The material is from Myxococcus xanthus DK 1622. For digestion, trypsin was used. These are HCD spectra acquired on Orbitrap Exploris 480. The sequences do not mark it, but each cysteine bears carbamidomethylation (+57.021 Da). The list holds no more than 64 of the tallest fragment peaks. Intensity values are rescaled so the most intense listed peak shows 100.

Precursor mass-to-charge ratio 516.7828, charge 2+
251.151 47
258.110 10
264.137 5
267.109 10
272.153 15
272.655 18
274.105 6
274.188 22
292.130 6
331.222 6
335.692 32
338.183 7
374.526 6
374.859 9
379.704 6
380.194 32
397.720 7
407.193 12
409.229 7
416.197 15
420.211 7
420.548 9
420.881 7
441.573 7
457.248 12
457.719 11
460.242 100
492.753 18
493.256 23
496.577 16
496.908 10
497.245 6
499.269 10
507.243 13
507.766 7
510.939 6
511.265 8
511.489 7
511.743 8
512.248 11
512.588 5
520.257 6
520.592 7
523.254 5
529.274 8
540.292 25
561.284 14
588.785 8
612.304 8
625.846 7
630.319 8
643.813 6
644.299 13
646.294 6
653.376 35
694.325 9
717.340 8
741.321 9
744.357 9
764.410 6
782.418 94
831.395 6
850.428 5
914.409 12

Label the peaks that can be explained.
460.242 = y7 2+, 782.418 = y6, 251.151 = b2, 653.376 = y5, 380.194 = b3, 540.292 = y4, 274.188 = y2, 267.109 = int HE, 764.410 = y6-H2O

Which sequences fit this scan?
IHEIHEVR
Match confidence: 0.99

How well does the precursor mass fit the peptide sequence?
The m/z calculates to 516.7829, so the error is -0.2 ppm.

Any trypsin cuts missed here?
None were missed.